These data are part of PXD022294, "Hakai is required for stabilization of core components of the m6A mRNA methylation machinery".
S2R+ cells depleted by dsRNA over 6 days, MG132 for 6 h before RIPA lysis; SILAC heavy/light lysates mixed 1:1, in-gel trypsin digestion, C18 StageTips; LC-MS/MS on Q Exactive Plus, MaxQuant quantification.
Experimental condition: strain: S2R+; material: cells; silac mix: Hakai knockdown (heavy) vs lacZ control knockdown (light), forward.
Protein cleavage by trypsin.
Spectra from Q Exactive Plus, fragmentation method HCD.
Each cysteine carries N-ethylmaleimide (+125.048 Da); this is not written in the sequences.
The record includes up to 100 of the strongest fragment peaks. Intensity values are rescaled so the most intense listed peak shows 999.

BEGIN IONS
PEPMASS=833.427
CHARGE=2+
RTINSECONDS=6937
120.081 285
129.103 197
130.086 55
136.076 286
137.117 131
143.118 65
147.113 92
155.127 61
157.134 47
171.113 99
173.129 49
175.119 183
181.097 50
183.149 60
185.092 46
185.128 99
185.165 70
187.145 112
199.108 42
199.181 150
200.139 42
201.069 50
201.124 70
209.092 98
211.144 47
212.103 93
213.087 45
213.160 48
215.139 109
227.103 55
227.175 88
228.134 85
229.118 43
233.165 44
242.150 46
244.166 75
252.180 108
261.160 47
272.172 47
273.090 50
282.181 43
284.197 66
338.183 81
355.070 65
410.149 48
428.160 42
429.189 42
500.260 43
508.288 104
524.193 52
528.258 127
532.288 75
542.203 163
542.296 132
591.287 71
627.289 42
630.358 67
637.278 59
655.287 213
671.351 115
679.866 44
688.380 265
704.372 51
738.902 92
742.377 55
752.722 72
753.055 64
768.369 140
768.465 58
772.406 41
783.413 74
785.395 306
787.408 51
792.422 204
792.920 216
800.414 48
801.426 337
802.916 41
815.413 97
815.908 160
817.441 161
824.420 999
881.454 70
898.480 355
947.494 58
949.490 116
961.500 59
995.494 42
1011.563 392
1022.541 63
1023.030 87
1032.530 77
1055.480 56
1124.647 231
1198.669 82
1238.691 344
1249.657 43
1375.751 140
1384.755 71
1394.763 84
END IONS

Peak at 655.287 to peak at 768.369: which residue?
The two peaks differ by 113.082; this matches leucine or isoleucine (L/I), residue mass 113.084.

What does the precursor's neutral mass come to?
1664.839 Da, found by subtracting 1.00728 from the m/z and multiplying the difference by 2.

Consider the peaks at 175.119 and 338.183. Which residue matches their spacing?
Gap 163.064: tyrosine (Y), residue mass 163.063.

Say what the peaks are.
175.12 = y(1) +R, 338.18 = y(2) +Y, 508.29 = y(4) +GL, 671.35 = y(5) +Y, 785.40 = y(6) +N, 898.48 = y(7) +L, 1011.56 = y(8) +L, 1124.65 = y(9) +L, 1238.69 = y(10) +N, 1375.75 = y(11) +H, 688.38 = y(11) 2+, 738.90 = y(12) 2+ +T, 428.16 = b(3) +[Acetyl]-M[Oxidation]TH, 542.20 = b(4) +N, 655.29 = b(5) +L, 768.37 = b(6) +L, 881.45 = b(7) +L, 995.49 = b(8) +N, 679.87 = y(11)-NH3 2+, 227.10 = b(2)-CH4SO, 273.09 = b(2)-H2O, 410.15 = b(3)-H2O, 524.19 = b(4)-H2O, 591.29 = b(5)-CH4SO, 637.28 = b(5)-H2O, 704.37 = b(6)-CH4SO, 627.29 = a(5), 801.43 = parent-CH4SO 2+, 824.42 = parent-H2O 2+, 143.12 = int. GL-CO, 171.11 = int. GL, 199.18 = int. LL-CO, 200.14 = int. NL-CO, 227.18 = int. LL, 228.13 = int. NL, 136.08 = immonium Y

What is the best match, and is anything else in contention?
[Acetyl]-M[Oxidation]THNLLLNYGLYR
How sure: 90%

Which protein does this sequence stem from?
Histone deacetylase HDAC1 (HDAC1, Q94517), residues 35 to 47; the same sequence is also encoded elsewhere (other genes: 1).